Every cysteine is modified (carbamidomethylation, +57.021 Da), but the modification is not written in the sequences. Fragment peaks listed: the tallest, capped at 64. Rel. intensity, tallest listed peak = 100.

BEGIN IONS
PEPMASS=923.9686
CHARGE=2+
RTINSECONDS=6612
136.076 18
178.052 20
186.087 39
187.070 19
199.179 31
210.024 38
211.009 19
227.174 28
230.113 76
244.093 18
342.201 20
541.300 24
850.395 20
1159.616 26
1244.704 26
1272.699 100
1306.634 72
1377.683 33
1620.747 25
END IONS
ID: LLDQAAYDRLLNANADA (highly likely)
Modifications: none
Theoretical neutral mass: 1845.9221 Da
Error: +0.3 ppm
Matched intensity: 73%
Bonds covered: 6 of 16
Protein: Glycine cleavage system H protein 1 (gcvH1, Q9I136)
Protein positions: 111-127
Organism: Pseudomonas aeruginosa
Neutral mass: 1845.923 Da
Order taken from the database: A6-L10, N12-A17
Peak labels: 136.08 Imm-Y, 186.09 int NA, 187.07 y2-H2O, 199.18 a2, 227.17 b2, 244.09 int DQ, 342.20 b3, 541.30 b5, 1159.62 b10, 1244.70 a11, 1272.70 b11, 1306.63 y12, 1377.68 y13, 1620.75 y15

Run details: Species sampled: Pseudomonas aeruginosa PAO1. Sample details: strain: PAO1; material: cell lysate; medium: iron-starvation medium. Digestion of the proteins employed trypsin. The measurements were made on Q Exactive.